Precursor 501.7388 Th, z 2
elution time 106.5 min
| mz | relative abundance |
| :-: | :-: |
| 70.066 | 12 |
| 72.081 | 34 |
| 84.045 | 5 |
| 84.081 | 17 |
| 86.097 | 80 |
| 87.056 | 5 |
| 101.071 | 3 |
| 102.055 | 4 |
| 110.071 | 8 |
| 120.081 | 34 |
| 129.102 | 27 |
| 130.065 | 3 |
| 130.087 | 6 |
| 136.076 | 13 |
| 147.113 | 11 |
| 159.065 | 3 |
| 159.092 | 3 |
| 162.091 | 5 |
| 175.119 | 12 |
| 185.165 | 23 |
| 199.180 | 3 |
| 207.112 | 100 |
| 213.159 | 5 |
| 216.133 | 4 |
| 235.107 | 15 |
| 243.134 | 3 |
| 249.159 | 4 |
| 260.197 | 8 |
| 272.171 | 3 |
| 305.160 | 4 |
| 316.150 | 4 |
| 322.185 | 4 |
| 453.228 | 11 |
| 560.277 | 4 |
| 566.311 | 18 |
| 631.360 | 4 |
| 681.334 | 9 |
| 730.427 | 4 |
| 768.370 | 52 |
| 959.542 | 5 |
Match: SFSDIMFR
P(correct): 99%
Calculated mass: 1001.4641 Da; Error: -1.0 ppm; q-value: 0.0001; Residues whose order the peaks leave open: S1-F2
Peak assignments:
imm L/I	86.097
imm F	120.081
y1	175.119
a2	207.112
b2	235.107
y2-NH3	305.160
internal-SDI	316.150
y2	322.185
y3	453.228
y4	566.311
y5	681.334
y6	768.370

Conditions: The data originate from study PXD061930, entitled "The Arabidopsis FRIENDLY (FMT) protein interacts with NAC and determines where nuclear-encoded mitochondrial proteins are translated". This one is from Arabidopsis thaliana. Enzyme used for proteolysis: trypsin. Acquisition instrument: Q Exactive Plus.